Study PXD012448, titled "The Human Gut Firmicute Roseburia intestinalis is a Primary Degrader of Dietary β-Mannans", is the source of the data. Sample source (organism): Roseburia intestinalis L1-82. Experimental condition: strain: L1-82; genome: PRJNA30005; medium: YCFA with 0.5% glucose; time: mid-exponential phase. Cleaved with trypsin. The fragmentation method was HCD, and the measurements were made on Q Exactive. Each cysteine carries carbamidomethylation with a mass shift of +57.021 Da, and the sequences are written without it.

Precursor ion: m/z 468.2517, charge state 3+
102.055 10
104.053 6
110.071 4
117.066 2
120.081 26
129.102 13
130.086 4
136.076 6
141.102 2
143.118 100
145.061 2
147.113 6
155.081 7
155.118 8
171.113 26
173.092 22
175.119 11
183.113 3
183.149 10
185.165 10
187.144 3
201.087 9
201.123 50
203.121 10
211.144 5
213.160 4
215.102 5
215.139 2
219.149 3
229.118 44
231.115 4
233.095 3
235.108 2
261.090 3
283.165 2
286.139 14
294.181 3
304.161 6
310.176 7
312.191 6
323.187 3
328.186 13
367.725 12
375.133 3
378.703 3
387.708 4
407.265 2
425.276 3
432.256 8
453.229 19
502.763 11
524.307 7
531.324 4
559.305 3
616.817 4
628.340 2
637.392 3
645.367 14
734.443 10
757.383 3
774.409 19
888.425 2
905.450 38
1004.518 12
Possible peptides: {"AVDLVMENVKER": "99%"}
PTMs: none; Monoisotopic mass: 1401.7286 Da; Matched intensity: 71%; Protein: Trigger factor (tig, C7GE02); Position in protein: 417-428; Organism: Roseburia intestinalis
Annotated peaks: 102.055 imm. E | 104.053 imm. M | 143.118 a2 | 171.113 b2 | 175.119 y1 | 185.165 internal-LV-CO | 201.123 internal-DL-CO | 203.121 internal-VM-CO | 213.160 internal-LV | 215.102 internal-VD | 229.118 internal-DL | 231.115 internal-VM | 233.095 internal-ME-CO | 261.090 internal-ME | 286.139 b3 | 304.161 y2 | 323.187 y5^2 | 328.186 internal-VDL | 375.133 internal-MEN | 378.703 y6-H2O^2 | 387.708 y6^2 | 432.256 y3 | 453.229 y7^2 | 502.763 y8^2 | 531.324 y4 | 559.305 y9^2 | 616.817 y10^2 | 628.340 y5-NH3 | 645.367 y5 | 757.383 y6-NH3 | 774.409 y6 | 888.425 y7-NH3 | 905.450 y7 | 1004.518 y8